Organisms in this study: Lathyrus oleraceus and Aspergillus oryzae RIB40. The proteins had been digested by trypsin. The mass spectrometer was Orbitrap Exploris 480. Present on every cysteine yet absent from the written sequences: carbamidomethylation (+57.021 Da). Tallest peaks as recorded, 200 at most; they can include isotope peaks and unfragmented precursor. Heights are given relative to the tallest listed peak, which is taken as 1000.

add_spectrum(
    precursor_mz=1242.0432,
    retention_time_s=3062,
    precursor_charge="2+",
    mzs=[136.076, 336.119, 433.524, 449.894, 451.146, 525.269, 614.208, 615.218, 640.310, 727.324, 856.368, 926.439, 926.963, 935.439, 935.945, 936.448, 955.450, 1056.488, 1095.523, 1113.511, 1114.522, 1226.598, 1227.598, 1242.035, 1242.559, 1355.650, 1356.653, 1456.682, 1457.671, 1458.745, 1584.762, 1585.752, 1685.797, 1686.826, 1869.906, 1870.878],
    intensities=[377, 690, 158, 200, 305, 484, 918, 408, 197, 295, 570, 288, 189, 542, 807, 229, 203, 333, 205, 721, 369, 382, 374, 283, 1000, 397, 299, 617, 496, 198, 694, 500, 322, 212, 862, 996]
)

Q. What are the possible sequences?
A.
1. YGDYDPSTGATELGTVESDGGTYK: near certain, 99%

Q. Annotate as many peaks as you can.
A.
b5	614.208
y19	1869.906
y19(2+)+i	935.945
y11	1113.511
y16	1584.762
b3	336.119
y14	1456.682
y8	856.368
y19(2+)	935.439
y16+i	1585.752
y5	525.269
y13	1355.650
y12	1226.598
immonium Y	136.076
y12+i	1227.598
y11+i	1114.522
y10	1056.488
y17	1685.797
internal GDYD	451.146
y13+i	1356.653
y7	727.324
y19-18(2+)	926.439
y19(2+)+2i	936.448
y9	955.450

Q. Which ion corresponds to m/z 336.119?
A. The ion b3 accounts for m/z 336.119: the first 3 residues (YGD), charge 1+.